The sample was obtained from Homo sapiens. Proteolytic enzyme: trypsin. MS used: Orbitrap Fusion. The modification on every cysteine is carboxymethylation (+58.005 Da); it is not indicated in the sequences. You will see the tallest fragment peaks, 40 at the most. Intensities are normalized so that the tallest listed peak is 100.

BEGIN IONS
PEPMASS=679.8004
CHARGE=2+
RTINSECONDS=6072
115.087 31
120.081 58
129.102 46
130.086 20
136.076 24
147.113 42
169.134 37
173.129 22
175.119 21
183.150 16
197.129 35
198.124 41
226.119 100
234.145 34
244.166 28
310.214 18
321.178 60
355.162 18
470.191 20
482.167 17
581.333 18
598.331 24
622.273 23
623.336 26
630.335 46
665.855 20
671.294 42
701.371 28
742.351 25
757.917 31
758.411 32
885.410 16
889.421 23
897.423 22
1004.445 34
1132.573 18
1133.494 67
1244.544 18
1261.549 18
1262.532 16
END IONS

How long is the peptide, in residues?
11 residues long.

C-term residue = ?
Lysine, written K.

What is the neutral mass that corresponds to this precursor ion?
Neutral mass: 1357.586 Da; formula: (m/z − 1.00728) × 2.

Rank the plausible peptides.
PQEDFCFLSSK (high)

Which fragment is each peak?
b2 = 226.119, y9 = 1133.494, y3 = 321.178, F immonium = 120.081, y1-H2O = 129.102, precursor-NH3^2 = 671.294, y1 = 147.113, a2 = 198.124, y8 = 1004.445, y2 = 234.145, y6 = 742.351, y10-H2O^2 = 622.273, y7 = 889.421, y1-NH3 = 130.086, b4 = 470.191, b3 = 355.162, y10 = 1261.549, y5 = 581.333, y10-NH3 = 1244.544

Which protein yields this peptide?
Zinc finger CCCH-type antiviral protein 1 (ZC3HAV1, Q7Z2W4), residues 716 to 726.

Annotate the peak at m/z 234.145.
The signal at m/z 234.145 is annotated y2: the last 2 residues (SK), charge 1+.